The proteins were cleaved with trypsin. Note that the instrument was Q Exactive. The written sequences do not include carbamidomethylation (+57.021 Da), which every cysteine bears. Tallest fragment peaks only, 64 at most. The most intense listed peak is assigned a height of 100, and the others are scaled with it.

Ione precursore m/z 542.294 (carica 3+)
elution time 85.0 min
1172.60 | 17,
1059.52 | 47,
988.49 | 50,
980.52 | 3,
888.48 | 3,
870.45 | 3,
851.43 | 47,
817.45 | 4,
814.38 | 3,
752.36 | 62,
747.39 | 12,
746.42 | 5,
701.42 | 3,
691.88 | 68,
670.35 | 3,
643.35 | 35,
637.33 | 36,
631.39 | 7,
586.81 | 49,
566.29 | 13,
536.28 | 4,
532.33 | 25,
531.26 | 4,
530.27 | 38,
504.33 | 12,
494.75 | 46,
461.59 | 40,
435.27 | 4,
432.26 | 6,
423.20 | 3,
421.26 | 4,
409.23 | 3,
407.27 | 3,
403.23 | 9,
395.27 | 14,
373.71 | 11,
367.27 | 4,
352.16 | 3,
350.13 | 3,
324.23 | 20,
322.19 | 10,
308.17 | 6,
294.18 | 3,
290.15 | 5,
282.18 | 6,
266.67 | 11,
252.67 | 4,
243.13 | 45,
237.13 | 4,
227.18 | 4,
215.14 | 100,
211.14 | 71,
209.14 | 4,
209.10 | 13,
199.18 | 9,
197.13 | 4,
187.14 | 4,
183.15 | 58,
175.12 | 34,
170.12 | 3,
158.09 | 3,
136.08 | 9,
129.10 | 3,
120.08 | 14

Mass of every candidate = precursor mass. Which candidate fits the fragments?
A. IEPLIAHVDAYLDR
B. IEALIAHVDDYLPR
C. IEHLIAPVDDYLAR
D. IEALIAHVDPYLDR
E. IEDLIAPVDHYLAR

Result: A, IEPLIAHVDAYLDR.

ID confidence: very strong, 99%
Fragment matches: 136.08 is immonium Y, 158.09 is y1-NH3, 175.12 is y1, 183.15 is PL-CO internal, 199.18 is LI-CO internal, 209.10 is AH internal, 209.14 is HV-CO internal, 211.14 is PL internal, 215.14 is a2, 227.18 is LI internal, 237.13 is HV internal, 243.13 is b2, 290.15 is y2, 308.17 is AHV internal, 322.19 is IAH internal, 324.23 is PLI internal, 350.13 is DAY internal, 352.16 is HVD internal, 395.27 is PLIA internal, 403.23 is y3, 421.26 is IAHV internal, 423.20 is AHVD internal, 435.27 is LIAH internal, 461.59 is y12 3+, 494.75 is y8 2+, 530.27 is y9 2+, 532.33 is PLIAH internal, 566.29 is y4, 586.81 is y10 2+, 631.39 is PLIAHV internal, 637.33 is y5, 643.35 is y11 2+, 691.88 is y12 2+, 747.39 is y13-H2O 2+, 752.36 is y6, 851.43 is y7, 988.49 is y8, 1059.52 is y9, 1172.60 is y10